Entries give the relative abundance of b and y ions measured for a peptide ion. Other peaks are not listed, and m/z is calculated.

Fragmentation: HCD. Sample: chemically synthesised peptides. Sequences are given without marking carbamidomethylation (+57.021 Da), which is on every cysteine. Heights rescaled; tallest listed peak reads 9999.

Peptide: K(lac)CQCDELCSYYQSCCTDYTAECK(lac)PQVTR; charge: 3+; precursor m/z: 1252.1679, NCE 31
-----
(175.119, 1028) [y1]
(276.167, 2149) [y2]
(375.235, 755) [y3]
(503.294, 633) [y4]
(580.790, 84) [y9++]
(600.346, 9999) [y5]
(800.462, 1949) [y6]
-----

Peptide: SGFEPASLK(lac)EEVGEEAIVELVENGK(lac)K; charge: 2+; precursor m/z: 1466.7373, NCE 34
-----
(147.113, 828) [y1]
(292.129, 3618) [b3]
(347.229, 2484) [y2]
(404.250, 4965) [y3]
(421.172, 3076) [b4]
(518.225, 745) [b5]
(518.293, 7939) [y4]
(589.262, 2683) [b6]
(647.336, 9999) [y5]
(676.294, 2942) [b7]
(746.404, 7353) [y6]
(789.378, 3125) [b8]
(843.451, 593) [y15++]
(859.488, 7914) [y7]
(972.494, 989) [y17++]
(988.531, 9643) [y8]
(1087.599, 8837) [y9]
(1118.536, 1437) [b10]
(1200.683, 3239) [y10]
(1247.579, 1780) [b11]
(1271.721, 3718) [y11]
(1346.647, 1016) [b12]
(1400.763, 2717) [y12]
(1529.806, 901) [y13]
(1586.827, 8588) [y14]
(1685.896, 2658) [y15]
(1814.938, 2507) [y16]
(1943.981, 2026) [y17]
(1944.944, 1395) [b18]
-----

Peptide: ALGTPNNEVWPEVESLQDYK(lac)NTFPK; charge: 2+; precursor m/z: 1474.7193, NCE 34
-----
(185.128, 2895) [b2]
(242.150, 2624) [b3]
(244.166, 9999) [y2]
(343.198, 2717) [b4]
(391.234, 5117) [y3]
(492.282, 1944) [y4]
(606.325, 5351) [y5]
(797.379, 3567) [b8]
(806.441, 5893) [y6]
(969.504, 8139) [y7]
(1084.531, 6464) [y8]
(1212.589, 4516) [y9]
(1412.706, 4594) [y11]
(1866.912, 7021) [y15]
-----

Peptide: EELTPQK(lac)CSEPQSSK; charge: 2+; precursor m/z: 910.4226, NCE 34
-----
(147.113, 2568) [y1]
(234.145, 1175) [y2]
(259.092, 9091) [b2]
(321.177, 2373) [y3]
(372.177, 2512) [b3]
(473.224, 1260) [b4]
(546.288, 9999) [y5]
(675.331, 2549) [y6]
(762.363, 2900) [y7]
-----

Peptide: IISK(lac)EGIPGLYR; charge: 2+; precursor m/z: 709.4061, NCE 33
-----
(175.119, 1143) [y1]
(227.175, 1626) [b2]
(314.207, 389) [b3]
(338.182, 631) [y2]
(451.266, 93) [y3]
(508.288, 398) [y4]
(552.806, 137) [y9++]
(596.322, 99) [y10++]
(605.341, 9999) [y5]
(643.366, 165) [b5]
(700.388, 453) [b6]
(718.425, 671) [y6]
(775.446, 6435) [y7]
(813.472, 147) [b7]
(904.489, 5873) [y8]
(1104.605, 1573) [y9]
(1191.637, 8964) [y10]
(1304.721, 637) [y11]
-----

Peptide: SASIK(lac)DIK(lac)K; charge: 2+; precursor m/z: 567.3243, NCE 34
-----
(147.113, 1745) [y1]
(159.076, 3527) [b2]
(246.108, 2092) [b3]
(347.229, 4062) [y2]
(359.193, 272) [b4]
(388.232, 1091) [y5++]
(444.774, 807) [y6++]
(460.313, 2106) [y3]
(488.290, 384) [y7++]
(523.808, 78) [y8++]
(575.340, 4267) [y4]
(674.336, 157) [b6]
(775.456, 9999) [y5]
(888.540, 1998) [y6]
(975.572, 5024) [y7]
-----

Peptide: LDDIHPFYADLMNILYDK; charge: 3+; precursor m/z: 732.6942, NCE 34
-----
(147.113, 3850) [y1]
(229.118, 4455) [b2]
(262.140, 5869) [y2]
(344.145, 2353) [b3]
(425.203, 9774) [y3]
(538.287, 7572) [y4]
(594.288, 6171) [b5]
(651.371, 2883) [y5]
(691.341, 786) [b6]
(716.334, 2514) [b12++]
(765.414, 7929) [y6]
(838.409, 3374) [b7]
(896.455, 6049) [y7]
(1001.473, 1792) [b8]
(1009.539, 1241) [y8]
(1072.510, 1824) [b9]
(1124.566, 1592) [y9]
(1187.537, 9999) [b10]
(1195.603, 1476) [y10]
(1300.621, 2973) [b11]
(1358.666, 943) [y11]
(1431.661, 1231) [b12]
(1545.704, 897) [b13]
(1602.787, 1200) [y13]
-----

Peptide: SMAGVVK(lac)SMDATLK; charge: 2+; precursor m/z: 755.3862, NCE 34
-----
(147.113, 3820) [y1]
(219.080, 5087) [b2]
(260.197, 1496) [y2]
(290.117, 1300) [b3]
(347.138, 2888) [b4]
(361.245, 1902) [y3]
(432.282, 1542) [y4]
(446.207, 1542) [b5]
(483.252, 1001) [y8++]
(532.786, 813) [y9++]
(547.309, 1352) [y5]
(678.349, 839) [y6]
(765.381, 6757) [y7]
(965.497, 6576) [y8]
(1064.566, 9999) [y9]
(1163.634, 688) [y10]
(1220.656, 2486) [y11]
(1291.693, 1623) [y12]
-----

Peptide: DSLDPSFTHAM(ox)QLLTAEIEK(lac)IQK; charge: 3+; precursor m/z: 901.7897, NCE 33
-----
(147.113, 1460) [y1]
(203.066, 7494) [b2]
(275.171, 2927) [y2]
(316.150, 3361) [b3]
(388.255, 3623) [y3]
(415.753, 136) [y6++]
(431.177, 4892) [b4]
(528.230, 243) [b5]
(588.372, 4804) [y4]
(615.262, 139) [b6]
(673.788, 1155) [b12++]
(717.414, 5146) [y5]
(730.330, 1098) [b13++]
(762.330, 235) [b7]
(786.872, 276) [b14++]
(830.498, 4511) [y6]
(863.378, 234) [b8]
(920.995, 856) [y15++]
(959.541, 5068) [y7]
(971.519, 582) [y16++]
(1000.437, 212) [b9]
(1030.578, 5527) [y8]
(1045.054, 402) [y17++]
(1071.474, 418) [b10]
(1088.570, 709) [y18++]
(1131.626, 9999) [y9]
(1137.096, 7245) [y19++]
(1194.609, 1511) [y20++]
(1218.510, 833) [b11]
(1244.710, 4021) [y10]
(1251.151, 186) [y21++]
(1346.568, 1230) [b12]
(1357.794, 966) [y11]
(1459.652, 962) [b13]
(1485.852, 733) [y12]
(1572.736, 481) [b14]
(1632.888, 400) [y13]
(1840.984, 215) [y15]
-----

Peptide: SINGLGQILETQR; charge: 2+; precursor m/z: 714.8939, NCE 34
-----
(175.119, 1874) [y1]
(201.123, 1578) [b2]
(303.178, 509) [y2]
(315.166, 386) [b3]
(372.188, 1136) [b4]
(404.225, 1374) [y3]
(485.272, 137) [b5]
(533.268, 1593) [y4]
(646.352, 3681) [y5]
(759.436, 1887) [y6]
(783.436, 205) [b8]
(887.495, 1373) [y7]
(944.516, 9999) [y8]
(1057.600, 1230) [y9]
(1114.621, 2441) [y10]
(1228.664, 2430) [y11]
-----

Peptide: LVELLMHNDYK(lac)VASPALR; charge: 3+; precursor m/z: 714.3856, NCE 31
-----
(175.119, 2600) [y1]
(213.160, 3264) [b2]
(228.650, 468) [y4++]
(272.166, 649) [y5++]
(288.203, 130) [y2]
(342.202, 1340) [b3]
(357.219, 63) [y7++]
(359.240, 179) [y3]
(455.286, 1217) [b4]
(456.293, 3776) [y4]
(533.273, 48) [b9++]
(538.809, 185) [y9++]
(543.325, 3589) [y5]
(614.362, 9999) [y6]
(653.344, 621) [y11++]
(699.411, 248) [b6]
(713.430, 6996) [y7]
(721.873, 2727) [y12++]
(764.397, 70) [b12++]
(787.393, 224) [y13++]
(836.470, 1200) [b7]
(843.935, 787) [y14++]
(900.477, 1384) [y15++]
(913.547, 2439) [y8]
(927.477, 164) [b16++]
(950.513, 382) [b8]
(964.999, 1595) [y16++]
(1014.533, 443) [y17++]
(1076.610, 1748) [y9]
(1191.637, 712) [y10]
(1228.603, 1955) [b10]
(1305.680, 1473) [y11]
(1428.719, 374) [b11]
(1442.739, 225) [y12]
(1573.779, 66) [y13]
-----

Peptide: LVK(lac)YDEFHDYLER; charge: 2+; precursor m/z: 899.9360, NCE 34
-----
(175.119, 6298) [y1]
(213.160, 1841) [b2]
(304.162, 1027) [y2]
(413.276, 5458) [b3]
(417.246, 1180) [y3]
(580.309, 6801) [y4]
(612.270, 533) [y9++]
(693.802, 1896) [y10++]
(695.336, 3535) [y5]
(793.860, 2981) [y11++]
(832.395, 5663) [y6]
(843.394, 1137) [y12++]
(979.463, 4602) [y7]
(1108.506, 5078) [y8]
(1223.533, 8710) [y9]
(1386.596, 9999) [y10]
(1586.712, 3652) [y11]
-----